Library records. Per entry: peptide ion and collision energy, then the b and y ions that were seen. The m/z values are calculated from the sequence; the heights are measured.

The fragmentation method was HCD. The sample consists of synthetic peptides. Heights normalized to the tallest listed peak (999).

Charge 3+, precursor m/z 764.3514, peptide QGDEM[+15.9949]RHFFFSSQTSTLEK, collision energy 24
980.490,999 "y(9)"
582.748,974 "b(9)^2"
509.214,860 "b(8)^2"
1127.558,835 "y(10)"
656.282,819 "b(10)^2"
1274.626,552 "y(11)"
995.970,404 "y(16)^2"
147.113,385 "y(1)"
931.449,363 "y(15)^2"
678.367,192 "y(6)"
893.457,190 "y(8)"
276.155,185 "y(2)"
577.319,170 "y(5)"
699.798,159 "b(11)^2"
806.425,159 "y(7)"
857.868,140 "b(14)^2"
1072.971,139 "b(18)^2"
1421.695,125 "y(12)"
435.680,117 "b(7)^2"

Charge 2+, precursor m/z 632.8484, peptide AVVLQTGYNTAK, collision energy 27
270.181,999 "b(3)"
754.373,951 "y(7)"
882.432,897 "y(8)"
995.516,864 "y(9)"
171.113,695 "b(2)"
653.325,447 "y(6)"
1094.584,430 "y(10)"
383.265,182 "b(4)"
441.719,133 "y(8)^2"
498.261,128 "y(9)^2"
433.241,87 "y(4)"
547.796,86 "y(10)^2"
596.304,81 "y(5)"
511.324,56 "b(5)"
319.198,52 "y(3)"
218.150,46 "y(2)"
612.372,46 "b(6)"
147.113,32 "y(1)"

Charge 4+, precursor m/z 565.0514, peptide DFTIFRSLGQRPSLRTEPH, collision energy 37
665.701,999 "y(17)^3"
156.077,585 "y(1)"
632.018,283 "y(16)^3"
253.130,226 "y(2)"
669.025,201 "b(17)^3"
701.376,147 "b(18)^3"
594.324,143 "y(15)^3"
263.103,111 "b(2)"
936.490,67 "y(8)"
739.397,61 "y(13)^2"
714.724,56 "y(18)^3"
364.150,55 "b(3)"
545.301,38 "y(14)^3"
639.339,37 "y(11)^2"
468.749,26 "y(8)^2"
546.799,18 "y(9)^2"

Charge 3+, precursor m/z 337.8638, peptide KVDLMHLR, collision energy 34
175.119,999 "y(1)"
288.203,623 "y(2)"
425.262,483 "y(3)"
556.302,292 "y(4)"
213.135,222 "y(3)^2"
669.386,159 "y(5)"
784.413,156 "y(6)"
335.197,95 "y(5)^2"
278.655,95 "y(4)^2"
392.710,87 "y(6)^2"
442.245,31 "y(7)^2"
343.198,30 "b(3)"
228.171,29 "b(2)"

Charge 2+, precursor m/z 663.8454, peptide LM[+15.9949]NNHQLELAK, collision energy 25
218.150,999 "y(2)"
607.303,904 "y(10)^2"
147.113,851 "y(1)"
1066.564,801 "y(9)"
533.786,754 "y(9)^2"
331.234,723 "y(3)"
1180.578,702 "b(10)"
996.457,696 "b(8)"
1109.541,612 "b(9)"
555.274,439 "b(9)^2"
261.127,438 "b(2)"
498.732,424 "b(8)^2"
838.478,386 "y(7)"
460.277,369 "y(4)"
701.419,340 "y(6)"
867.414,298 "b(7)"
626.271,283 "b(5)"
573.361,275 "y(5)"
590.793,270 "b(10)^2"
754.330,226 "b(6)"
952.521,202 "y(8)"
489.213,128 "b(4)"
375.170,105 "b(3)"
434.211,42 "b(7)^2"
419.743,34 "y(7)^2"
476.764,31 "y(8)^2"